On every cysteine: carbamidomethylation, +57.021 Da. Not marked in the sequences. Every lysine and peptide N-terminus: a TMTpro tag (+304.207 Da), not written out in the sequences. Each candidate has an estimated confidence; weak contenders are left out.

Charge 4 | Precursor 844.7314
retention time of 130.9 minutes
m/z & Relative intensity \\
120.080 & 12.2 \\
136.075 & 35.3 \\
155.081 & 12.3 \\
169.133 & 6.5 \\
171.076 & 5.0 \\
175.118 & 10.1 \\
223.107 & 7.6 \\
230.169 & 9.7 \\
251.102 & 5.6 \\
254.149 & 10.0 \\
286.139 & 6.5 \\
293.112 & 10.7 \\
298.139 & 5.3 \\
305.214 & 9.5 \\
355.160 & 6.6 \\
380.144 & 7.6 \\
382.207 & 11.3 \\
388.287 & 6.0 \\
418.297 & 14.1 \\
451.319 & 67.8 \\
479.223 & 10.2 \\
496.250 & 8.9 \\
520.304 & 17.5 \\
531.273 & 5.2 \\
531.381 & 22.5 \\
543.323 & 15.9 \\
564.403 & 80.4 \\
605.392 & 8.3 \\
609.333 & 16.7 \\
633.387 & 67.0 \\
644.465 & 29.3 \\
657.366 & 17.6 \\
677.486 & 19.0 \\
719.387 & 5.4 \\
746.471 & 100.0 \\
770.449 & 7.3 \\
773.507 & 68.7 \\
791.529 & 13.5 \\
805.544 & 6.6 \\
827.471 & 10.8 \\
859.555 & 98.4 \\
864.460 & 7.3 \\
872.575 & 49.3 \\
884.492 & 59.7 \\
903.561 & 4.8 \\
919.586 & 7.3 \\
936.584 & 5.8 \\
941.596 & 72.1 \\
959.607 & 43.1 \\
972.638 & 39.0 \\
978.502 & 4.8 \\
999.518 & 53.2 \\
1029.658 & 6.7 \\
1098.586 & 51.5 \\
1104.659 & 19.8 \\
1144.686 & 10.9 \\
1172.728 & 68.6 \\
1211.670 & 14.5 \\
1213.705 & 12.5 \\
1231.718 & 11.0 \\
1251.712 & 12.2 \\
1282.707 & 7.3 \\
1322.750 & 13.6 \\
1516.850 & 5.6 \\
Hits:
- TNIILLGDSIGDLTMADGVPGVQNILK: confident
Formula: C137[13C]14H257N33[15N]4O46S
Error: -0.5 ppm
Share of listed intensity explained: 48%
Protein: 7-methylguanosine phosphate-specific 5'-nucleotidase (Nt5c3b, Q3UFY7)
Location: 223-249
Precursor neutral mass: 3374.896 Da
Residues whose order the peaks leave open: T1-N2, I10-D12, L13-V19, P20-V22
Fragment assignments:
mz,ion
451.319,y1
564.403,y2
677.486,y3
791.529,y4
919.586,y5
1172.728,y8
520.304,b2
633.387,b3
746.471,b4
859.555,b5
972.638,b6
1029.658,b7
1144.686,b8
1231.718,b9
1516.850,b12
1213.705,b9-18
605.392,a3
155.081,internal-PG
254.149,internal-GVP
286.139,internal-LGD
382.207,internal-PGVQ
496.250,internal-PGVQN
609.333,internal-PGVQNI
305.214,intact tag
Further peaks fit a co-eluting peptide: LLLEVSYEAIVDGGINPASLR/3 at m/z 845.15, with y1 175.118, b2 531.381, y5 543.323, b3 644.465, y6 657.366, y7 770.449, b4 773.507, y8 827.471, b5 872.575, y9 884.492, b6 959.607, y10 999.518, y11 1098.586, y12 1211.670, b8 1251.712, y13 1282.707, b9 1322.750

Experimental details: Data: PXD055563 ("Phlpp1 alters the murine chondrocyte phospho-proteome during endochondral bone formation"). Taxonomy: Mus musculus. Sample details: material: chondrocytes; extract: total protein (unenriched); fraction: 12. Enzyme: trypsin. MS instrument: Orbitrap Fusion Lumos.